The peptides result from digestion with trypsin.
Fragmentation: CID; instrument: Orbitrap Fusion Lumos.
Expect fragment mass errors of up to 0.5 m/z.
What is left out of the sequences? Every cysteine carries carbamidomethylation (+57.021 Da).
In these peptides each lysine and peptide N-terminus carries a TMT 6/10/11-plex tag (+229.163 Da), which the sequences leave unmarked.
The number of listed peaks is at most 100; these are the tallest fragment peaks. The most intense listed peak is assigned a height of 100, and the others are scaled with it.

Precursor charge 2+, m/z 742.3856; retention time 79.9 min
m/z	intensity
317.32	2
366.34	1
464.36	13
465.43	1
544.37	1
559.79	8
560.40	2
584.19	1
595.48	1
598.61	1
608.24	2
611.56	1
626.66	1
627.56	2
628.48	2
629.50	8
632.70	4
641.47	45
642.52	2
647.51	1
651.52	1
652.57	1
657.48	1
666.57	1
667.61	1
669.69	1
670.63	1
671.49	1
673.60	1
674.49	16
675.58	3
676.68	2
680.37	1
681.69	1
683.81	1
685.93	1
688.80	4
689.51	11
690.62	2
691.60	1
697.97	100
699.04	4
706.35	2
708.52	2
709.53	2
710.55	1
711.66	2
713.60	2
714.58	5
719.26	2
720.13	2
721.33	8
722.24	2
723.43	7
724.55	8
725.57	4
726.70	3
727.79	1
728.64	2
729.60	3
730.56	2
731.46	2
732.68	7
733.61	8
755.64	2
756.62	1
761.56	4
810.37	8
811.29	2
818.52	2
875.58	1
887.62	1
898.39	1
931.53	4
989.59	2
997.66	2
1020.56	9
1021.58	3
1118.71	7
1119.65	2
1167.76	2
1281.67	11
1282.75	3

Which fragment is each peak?
723.43 (y7+), 810.37 (y8+ +S), 1020.56 (y10+ +PL), 464.36 (b2+ +SF), 674.49 (b4+ +PL), 761.56 (b5+ +S), 818.52 (b6+ +G), 989.59 (b8+ +GN), 1118.71 (b9+ +E), 1281.67 (b10+ +Y), 465.43 (b2+ isotope), 675.58 (b4+ isotope), 811.29 (y8+ isotope), 1021.58 (y10+ isotope), 1119.65 (b9+ isotope), 1282.75 (b10+ isotope)

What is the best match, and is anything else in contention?
SFPLSGGNEYLA (confident)

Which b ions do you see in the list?
b2, b4, b5, b6, b8, b9 and b10.